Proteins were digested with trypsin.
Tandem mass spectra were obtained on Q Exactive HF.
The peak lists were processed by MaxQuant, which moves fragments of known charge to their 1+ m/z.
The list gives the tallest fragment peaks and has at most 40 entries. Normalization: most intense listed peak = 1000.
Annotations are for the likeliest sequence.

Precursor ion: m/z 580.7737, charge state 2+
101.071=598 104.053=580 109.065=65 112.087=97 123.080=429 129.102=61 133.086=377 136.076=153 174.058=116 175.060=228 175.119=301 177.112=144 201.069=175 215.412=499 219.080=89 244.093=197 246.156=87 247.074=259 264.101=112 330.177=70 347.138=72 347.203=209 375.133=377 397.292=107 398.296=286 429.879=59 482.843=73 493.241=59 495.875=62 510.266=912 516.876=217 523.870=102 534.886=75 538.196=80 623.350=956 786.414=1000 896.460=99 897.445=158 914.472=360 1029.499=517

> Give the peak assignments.
- 101.07: immonium Q
- 104.05: immonium M
- 112.09: immonium R-NH3
- 136.08: immonium Y
- 175.12: y_1
- 219.08: a_2
- 244.09: DQ internal
- 246.16: y_2
- 247.07: b_2
- 330.18: y_3-NH3
- 347.14: a_3
- 347.20: y_3
- 375.13: b_3
- 493.24: y_4-NH3
- 510.27: y_4
- 538.20: b_4
- 623.35: y_5
- 786.41: y_6
- 896.46: y_7-H2O
- 897.45: y_7-NH3
- 914.47: y_7
- 1029.50: y_8

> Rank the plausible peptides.
MDQYIYTAR
Chance of being right: 0.99

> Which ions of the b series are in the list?
b2, b3 and b4.

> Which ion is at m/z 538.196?
m/z 538.196 is assigned as b_4, that is, the first 4 residues (MDQY), charge 1+.

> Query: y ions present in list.
y1, y2, y3, y4, y5, y6, y7 and y8.